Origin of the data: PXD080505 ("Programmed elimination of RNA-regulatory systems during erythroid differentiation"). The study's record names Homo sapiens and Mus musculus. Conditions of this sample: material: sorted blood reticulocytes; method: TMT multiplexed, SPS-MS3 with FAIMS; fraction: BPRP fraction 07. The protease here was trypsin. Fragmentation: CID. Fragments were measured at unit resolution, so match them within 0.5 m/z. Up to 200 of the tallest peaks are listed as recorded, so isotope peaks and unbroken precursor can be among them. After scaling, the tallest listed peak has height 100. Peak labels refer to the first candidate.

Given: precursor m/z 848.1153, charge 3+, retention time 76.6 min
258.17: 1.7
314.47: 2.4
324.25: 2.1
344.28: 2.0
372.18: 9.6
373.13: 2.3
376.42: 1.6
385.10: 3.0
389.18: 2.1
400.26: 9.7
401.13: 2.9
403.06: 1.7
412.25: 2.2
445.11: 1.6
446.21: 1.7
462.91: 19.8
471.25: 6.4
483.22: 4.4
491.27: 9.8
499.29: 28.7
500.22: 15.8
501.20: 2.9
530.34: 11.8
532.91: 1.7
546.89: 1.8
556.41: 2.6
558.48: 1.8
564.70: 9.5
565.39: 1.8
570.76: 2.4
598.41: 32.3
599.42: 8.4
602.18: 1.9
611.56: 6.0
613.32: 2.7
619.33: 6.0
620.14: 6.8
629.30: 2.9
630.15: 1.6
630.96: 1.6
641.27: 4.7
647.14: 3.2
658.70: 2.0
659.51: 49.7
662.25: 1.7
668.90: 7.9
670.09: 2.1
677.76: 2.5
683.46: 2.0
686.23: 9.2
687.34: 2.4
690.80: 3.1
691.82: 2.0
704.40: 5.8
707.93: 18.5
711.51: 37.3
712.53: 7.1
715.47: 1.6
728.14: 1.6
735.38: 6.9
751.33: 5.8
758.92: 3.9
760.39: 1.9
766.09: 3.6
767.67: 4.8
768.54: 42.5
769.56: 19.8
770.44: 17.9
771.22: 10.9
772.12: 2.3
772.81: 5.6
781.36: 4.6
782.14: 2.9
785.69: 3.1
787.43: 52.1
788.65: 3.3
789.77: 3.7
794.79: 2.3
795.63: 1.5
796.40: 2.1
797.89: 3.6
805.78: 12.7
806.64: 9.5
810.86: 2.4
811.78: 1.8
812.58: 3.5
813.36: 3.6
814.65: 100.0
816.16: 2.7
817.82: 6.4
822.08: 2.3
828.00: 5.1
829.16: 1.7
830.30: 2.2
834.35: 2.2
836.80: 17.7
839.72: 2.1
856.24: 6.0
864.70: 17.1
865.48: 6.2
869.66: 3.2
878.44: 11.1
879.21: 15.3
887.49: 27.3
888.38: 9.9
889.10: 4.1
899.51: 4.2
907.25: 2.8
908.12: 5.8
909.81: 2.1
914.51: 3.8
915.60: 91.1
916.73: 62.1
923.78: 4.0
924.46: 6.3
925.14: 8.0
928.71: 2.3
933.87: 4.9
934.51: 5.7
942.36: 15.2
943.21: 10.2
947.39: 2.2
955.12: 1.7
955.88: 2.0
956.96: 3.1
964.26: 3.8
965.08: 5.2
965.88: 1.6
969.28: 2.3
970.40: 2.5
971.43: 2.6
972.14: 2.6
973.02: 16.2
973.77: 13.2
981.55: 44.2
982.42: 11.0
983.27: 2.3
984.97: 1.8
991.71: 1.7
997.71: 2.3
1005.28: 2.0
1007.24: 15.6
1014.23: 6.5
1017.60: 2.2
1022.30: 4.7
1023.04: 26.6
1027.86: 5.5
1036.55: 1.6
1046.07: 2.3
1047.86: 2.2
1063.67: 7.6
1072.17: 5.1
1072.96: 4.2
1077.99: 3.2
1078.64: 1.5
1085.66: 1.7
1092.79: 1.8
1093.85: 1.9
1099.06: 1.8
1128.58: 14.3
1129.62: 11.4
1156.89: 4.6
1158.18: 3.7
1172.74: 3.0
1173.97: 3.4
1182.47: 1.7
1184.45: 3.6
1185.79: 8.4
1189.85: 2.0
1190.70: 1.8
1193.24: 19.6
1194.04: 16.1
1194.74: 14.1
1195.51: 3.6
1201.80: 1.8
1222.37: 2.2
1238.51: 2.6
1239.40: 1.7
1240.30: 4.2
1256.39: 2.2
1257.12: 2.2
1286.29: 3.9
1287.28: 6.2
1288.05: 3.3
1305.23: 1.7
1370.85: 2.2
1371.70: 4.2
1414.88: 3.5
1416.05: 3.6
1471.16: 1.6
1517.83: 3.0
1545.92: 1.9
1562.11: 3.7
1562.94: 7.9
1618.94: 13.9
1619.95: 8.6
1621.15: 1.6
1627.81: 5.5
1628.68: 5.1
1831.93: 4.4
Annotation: 530.34 y3+ +N[Ammonia-loss]GK[TMT6plex], 659.51 y4+ +E, 787.43 y5+ +Q, 924.46 y6+ +H, 462.91 y6++, 981.55 y7+ +G, 491.27 y7++, 1128.58 y8+ +F, 686.23 y10++ +NQ, 1627.81 y12+ +PC[Carbamidomethyl], 814.65 y12++, 1831.93 y14+ +GF, 973.02 y15++ +L, 1072.17 y17++ +VV, 400.26 b2+ +[TMT6plex]-GL, 499.29 b3+ +V, 598.41 b4+ +V, 711.51 b5+ +L, 768.54 b6+ +G, 915.60 b7+ +F, 1172.74 b9+ +PC[Carbamidomethyl], 1414.88 b11+ +NQ, 707.93 b11++, 1618.94 b13+ +FG, 878.44 b14++ +H, 942.36 b15++ +Q, 1007.24 b16++ +E, 401.13 b2+ isotope, 599.42 b4+ isotope, 712.53 b5+ isotope, 769.56 b6+ isotope, 982.42 y7+ isotope, 1129.62 y8+ isotope, 1416.05 b11+ isotope, 1619.95 b13+ isotope, 1628.68 y12+ isotope
Candidates, best first: {"[TMT6plex]-GLVVLGFPC[Carbamidomethyl]NQFGHQEN[Ammonia-loss]GK[TMT6plex]": "medium, 70%", "another sequence or form": "very low, 30%"}